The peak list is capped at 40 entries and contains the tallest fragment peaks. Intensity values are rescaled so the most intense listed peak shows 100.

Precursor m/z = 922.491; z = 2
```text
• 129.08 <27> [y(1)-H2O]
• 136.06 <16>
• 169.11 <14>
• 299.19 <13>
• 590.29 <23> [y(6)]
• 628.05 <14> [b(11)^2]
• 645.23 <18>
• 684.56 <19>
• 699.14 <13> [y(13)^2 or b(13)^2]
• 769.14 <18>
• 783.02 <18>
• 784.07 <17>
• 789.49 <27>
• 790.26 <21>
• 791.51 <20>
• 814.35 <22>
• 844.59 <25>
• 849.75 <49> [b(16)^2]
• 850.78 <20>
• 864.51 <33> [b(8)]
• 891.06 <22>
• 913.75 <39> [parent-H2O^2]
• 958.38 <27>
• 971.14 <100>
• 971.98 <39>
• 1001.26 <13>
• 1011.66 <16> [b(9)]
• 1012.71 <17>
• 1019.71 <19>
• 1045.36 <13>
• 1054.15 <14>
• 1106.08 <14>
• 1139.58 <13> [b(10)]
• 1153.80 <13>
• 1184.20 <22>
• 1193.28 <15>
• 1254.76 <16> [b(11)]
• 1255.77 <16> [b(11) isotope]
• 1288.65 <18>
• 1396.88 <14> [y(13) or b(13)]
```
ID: SRGFGFVLFKDAASVDK, probable
PTMs: none
Calculated mass: 1842.9628 Da
Share of listed intensity explained: 31%
Bond coverage: 5 of 16
From protein: Heterogeneous nuclear ribonucleoprotein D-like (HNRNPDL, O14979)
Position in protein: 188-204
Protein's organism: Homo sapiens
Order not shown by the fragments: S1-L8, A12-D16

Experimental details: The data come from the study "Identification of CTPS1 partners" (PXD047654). Species sampled: Homo sapiens. Experimental condition: strain: HEK293T; material: cells; extract: GFP-Trap immunoprecipitate, on-bead tryptic digest. enzyme=trypsin. The peptide ions were fragmented by HCD; the mass spectrometer was Orbitrap Fusion. MS2 resolution: low (0.5 m/z tolerance).